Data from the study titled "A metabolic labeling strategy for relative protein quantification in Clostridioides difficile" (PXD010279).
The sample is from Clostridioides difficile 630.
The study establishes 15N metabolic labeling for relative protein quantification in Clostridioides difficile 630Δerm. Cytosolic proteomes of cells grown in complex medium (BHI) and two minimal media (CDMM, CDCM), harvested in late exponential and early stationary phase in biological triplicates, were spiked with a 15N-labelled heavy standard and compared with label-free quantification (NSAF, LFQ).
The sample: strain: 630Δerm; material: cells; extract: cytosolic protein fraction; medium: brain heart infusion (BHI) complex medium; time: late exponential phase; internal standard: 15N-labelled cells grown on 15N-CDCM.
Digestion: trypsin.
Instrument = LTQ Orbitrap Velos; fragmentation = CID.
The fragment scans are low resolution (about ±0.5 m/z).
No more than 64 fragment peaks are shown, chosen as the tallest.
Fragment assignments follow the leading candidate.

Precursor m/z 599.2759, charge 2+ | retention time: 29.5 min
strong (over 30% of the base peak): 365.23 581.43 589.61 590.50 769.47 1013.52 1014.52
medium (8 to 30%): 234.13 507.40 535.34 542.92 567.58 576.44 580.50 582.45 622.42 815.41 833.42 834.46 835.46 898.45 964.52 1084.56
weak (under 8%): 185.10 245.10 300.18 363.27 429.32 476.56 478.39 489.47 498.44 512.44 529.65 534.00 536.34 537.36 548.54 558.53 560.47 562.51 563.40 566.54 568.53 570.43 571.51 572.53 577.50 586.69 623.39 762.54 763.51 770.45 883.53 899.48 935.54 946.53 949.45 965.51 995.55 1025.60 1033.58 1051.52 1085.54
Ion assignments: 234.13 is y2, 365.23 is y3, 478.39 is y4, 535.34 is y5, 622.42 is y6, 769.47 is y7, 898.45 is y8, 1013.52 is y9, 507.40 is y9 2+, 1084.56 is y10, 542.92 is y10 2+, 185.10 is b2, 300.18 is b3, 429.32 is b4, 576.44 is b5, 833.42 is b8, 964.52 is b9, 1051.52 is b10, 995.55 is y9-H2O, 815.41 is b8-H2O, 946.53 is b9-H2O, 1033.58 is b10-H2O, 590.50 is prec-H2O 2+, 536.34 is y5 isotope, 577.50 is b5 isotope, 623.39 is y6 isotope, 770.45 is y7 isotope, 834.46 is b8 isotope, 899.48 is y8 isotope, 965.51 is b9 isotope, 1014.52 is y9 isotope, 1085.54 is y10 isotope
Proposed sequence: IADEM[+15.9949]SGIMSK (high)
Elemental formula: C48H84N12O19S2 | Error: -3.7 ppm | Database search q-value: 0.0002 | Protein: Aspartokinase (dapG, Q18BI5) | Protein positions: 352-362 | Protein's organism: Clostridioides difficile | Precursor neutral mass: 1196.537 Da | Order not fixed by the main ion series: none